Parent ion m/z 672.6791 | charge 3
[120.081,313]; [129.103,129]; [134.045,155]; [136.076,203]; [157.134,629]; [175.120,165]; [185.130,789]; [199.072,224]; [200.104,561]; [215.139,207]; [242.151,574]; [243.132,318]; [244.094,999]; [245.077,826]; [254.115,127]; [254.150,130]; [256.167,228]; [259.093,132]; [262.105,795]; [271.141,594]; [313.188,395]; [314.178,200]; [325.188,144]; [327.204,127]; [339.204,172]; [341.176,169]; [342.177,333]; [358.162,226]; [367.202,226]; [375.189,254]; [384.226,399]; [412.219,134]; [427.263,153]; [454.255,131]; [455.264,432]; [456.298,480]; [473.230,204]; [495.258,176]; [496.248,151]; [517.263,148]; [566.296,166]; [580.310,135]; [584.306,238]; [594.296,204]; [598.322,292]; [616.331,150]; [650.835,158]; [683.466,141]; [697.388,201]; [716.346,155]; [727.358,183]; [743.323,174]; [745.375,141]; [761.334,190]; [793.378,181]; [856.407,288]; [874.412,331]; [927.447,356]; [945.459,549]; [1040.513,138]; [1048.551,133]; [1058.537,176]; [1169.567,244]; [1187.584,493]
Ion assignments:
244.094  y(2)-H2O
245.077  y(2)-NH3
262.105  y(2)
185.130  b(2)
157.134  a(2)
271.141  int. AQA
242.151  int. LQ
200.104  int. AQ
945.459  b(10)
1187.584  b(12)
384.226  int. IAQA
313.188  int. IAQ
927.447  b(10)-H2O
342.177  int. AQAA
874.412  b(9)
598.322  b(7)-H2O
856.407  b(9)-H2O
375.189  y(3)
1169.567  b(12)-H2O
256.167  int. AAL
358.162  y(3)-NH3
727.358  b(8)-H2O
1058.537  b(11)
134.045  y(1)
616.331  b(7)
517.263  b(6)
325.188  b(4)-H2O
745.375  b(8)
412.219  b(5)-H2O
259.093  int. EE
254.150  b(3)-H2O
Suggested sequence: LASASSVEEALEIAQAALQS[Formyl] [0.90]
Chemical formula: C85H142N22O34; Bond coverage: 11 of 19; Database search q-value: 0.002; Measured neutral mass: 2015.015 Da

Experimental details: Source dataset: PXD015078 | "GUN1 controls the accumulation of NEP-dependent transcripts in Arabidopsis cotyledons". Derived from Arabidopsis thaliana. The sample: strain: Col-0; genotype: wild type; material: seedlings (cotyledons); treatment: none (no lincomycin); time: 6 days after sowing; extract: soluble protein fraction. Enzymatic digestion was performed using trypsin. The instrument used was Q Exactive.